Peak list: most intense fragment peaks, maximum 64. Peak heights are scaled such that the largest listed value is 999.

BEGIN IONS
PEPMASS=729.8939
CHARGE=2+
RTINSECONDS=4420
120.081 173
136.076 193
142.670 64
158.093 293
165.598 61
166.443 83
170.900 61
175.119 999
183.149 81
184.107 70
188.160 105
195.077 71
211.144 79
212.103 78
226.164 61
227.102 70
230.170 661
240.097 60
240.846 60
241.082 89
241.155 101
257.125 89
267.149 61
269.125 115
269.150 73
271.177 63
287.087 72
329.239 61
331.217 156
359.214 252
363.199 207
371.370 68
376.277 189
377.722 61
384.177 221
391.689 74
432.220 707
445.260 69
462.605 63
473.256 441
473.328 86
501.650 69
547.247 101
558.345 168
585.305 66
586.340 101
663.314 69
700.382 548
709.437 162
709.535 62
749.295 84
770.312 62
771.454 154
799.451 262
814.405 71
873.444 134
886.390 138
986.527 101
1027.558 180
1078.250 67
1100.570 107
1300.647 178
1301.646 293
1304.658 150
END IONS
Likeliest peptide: (tmt)-ENINVLDQER
How sure: confident, 99%
PTMs: a TMT 6/10/11-plex tag on the N-terminus
Chemical formula: C58[13C]4H104N17[15N]O22
Calculated monoisotopic mass: 1457.7677 Da
Precursor error: +3.8 ppm
Explained intensity: 55%
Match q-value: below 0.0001
From protein: Serine/threonine-protein phosphatase 6 regulatory ankyrin repeat subunit C (Ankrd52, Q8BTI7)
Residues: 32-41
Observed mass: 1457.773 Da
Order not shown by the fragments: Q8-E9
Assignments:
158.093 y1-NH3
175.119 y1
230.170 cleaved tag
331.217 a1
359.214 b1
432.220 y3
445.260 a2
473.256 b2
547.247 y4
558.345 a3
586.340 b3
700.382 b4
771.454 a5
799.451 b5
873.444 y7
986.527 y8
1027.558 b7
1100.570 y9

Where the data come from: Origin (species): Mus musculus. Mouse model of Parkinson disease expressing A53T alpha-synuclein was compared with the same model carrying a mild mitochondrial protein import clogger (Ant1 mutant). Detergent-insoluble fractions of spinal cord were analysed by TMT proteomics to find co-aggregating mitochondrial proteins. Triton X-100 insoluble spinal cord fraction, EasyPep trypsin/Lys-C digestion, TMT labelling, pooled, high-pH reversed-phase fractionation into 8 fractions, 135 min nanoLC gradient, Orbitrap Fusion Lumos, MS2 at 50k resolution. The sample: material: spinal cord, Triton X-100 insoluble fraction; extract: 0.5% Triton X-100 insoluble fraction. Digestion of the proteins employed trypsin. The peptides were measured on Orbitrap Fusion Lumos.